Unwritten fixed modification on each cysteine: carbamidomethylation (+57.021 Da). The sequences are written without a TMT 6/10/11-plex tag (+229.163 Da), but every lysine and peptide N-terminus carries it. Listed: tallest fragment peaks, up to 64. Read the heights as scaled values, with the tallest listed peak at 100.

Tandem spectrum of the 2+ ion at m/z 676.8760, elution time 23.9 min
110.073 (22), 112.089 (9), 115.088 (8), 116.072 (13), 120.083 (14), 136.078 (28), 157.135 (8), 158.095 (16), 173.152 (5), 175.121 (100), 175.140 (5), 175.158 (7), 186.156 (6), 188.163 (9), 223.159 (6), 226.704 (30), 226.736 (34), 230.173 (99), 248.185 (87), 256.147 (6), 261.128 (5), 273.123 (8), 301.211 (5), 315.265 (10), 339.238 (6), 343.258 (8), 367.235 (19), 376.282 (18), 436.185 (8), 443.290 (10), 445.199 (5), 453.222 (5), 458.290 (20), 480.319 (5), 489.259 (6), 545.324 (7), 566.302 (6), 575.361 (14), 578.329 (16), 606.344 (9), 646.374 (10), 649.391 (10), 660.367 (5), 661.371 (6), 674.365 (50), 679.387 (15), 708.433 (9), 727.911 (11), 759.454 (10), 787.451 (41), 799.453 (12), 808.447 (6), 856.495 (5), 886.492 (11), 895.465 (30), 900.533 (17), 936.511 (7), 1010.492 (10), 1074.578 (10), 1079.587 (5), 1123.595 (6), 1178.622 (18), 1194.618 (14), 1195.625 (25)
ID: LDSEIIYDR, probability 99%
Monoisotopic mass: 1351.7186 Da
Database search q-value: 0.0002
Neutral mass: 1351.737 Da
Annotation: 175.12 y1; 453.22 y3; 566.30 y4; 679.39 y5; 895.47 y7; 1010.49 y8; 343.26 b1; 458.29 b2; 545.32 b3; 674.37 b4; 787.45 b5; 900.53 b6; 1178.62 b8; 158.10 y1-NH3; 273.12 y2-NH3; 436.19 y3-NH3; 661.37 y5-H2O; 315.27 a1; 646.37 a4; 759.45 a5; 445.20 internal DSEI; 112.09 imm(R-NH3); 136.08 imm(Y); 230.17 whole tag

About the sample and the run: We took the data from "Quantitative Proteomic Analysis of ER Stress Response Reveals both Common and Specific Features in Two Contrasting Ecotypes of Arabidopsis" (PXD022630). The sample derives from Arabidopsis thaliana. Experimental condition: material: whole seedlings. Peptides were generated by digestion with trypsin. Acquisition: HCD on Q Exactive.